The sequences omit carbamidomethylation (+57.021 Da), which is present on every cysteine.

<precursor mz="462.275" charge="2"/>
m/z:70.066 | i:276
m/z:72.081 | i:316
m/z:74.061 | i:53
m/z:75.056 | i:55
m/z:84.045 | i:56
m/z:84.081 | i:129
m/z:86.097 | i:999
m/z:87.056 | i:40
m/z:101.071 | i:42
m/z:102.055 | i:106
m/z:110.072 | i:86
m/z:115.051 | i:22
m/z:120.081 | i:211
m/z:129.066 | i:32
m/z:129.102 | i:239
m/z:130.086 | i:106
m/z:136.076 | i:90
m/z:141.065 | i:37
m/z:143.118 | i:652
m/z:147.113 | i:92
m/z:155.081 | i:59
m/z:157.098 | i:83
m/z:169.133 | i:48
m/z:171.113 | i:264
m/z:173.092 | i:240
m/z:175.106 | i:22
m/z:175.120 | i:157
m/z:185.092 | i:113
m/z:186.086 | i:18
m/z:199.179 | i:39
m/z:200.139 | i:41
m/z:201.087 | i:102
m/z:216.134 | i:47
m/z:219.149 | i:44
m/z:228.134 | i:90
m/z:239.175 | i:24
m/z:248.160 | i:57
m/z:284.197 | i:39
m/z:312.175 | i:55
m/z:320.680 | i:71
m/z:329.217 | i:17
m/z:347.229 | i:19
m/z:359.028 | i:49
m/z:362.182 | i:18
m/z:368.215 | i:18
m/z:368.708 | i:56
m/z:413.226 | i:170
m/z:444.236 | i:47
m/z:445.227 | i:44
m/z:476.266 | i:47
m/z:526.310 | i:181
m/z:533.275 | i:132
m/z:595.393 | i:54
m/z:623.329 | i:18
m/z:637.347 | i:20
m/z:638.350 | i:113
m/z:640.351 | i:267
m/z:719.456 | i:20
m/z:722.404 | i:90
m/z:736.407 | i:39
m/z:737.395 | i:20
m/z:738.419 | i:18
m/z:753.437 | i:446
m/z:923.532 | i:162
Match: GILNLTHR, probability 98%
Modifications: none; Calculated monoisotopic mass: 922.5348 Da; Backbone bonds with an ion: 6 of 7
Interpreted peaks:
ion	m/z
y1	175.120
y2	312.175
y3	413.226
y4	526.310
y5	640.351
y5^2+	320.680
y6	753.437
b2	171.113
b3	284.197
y5-NH3	623.329
y6-NH3	736.407
y6-H2O^2+	368.215
y6-NH3^2+	368.708
a2	143.118
int. LN-CO	200.139
int. LN	228.134
imm. T	74.061
imm. L/I	86.097
imm. N	87.056
imm. H	110.072

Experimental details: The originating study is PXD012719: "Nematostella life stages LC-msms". The sample is from Nematostella vectensis. Digestion enzyme: trypsin. Measured on Q Exactive. Charge deconvolution was applied to those fragments whose charge was readable.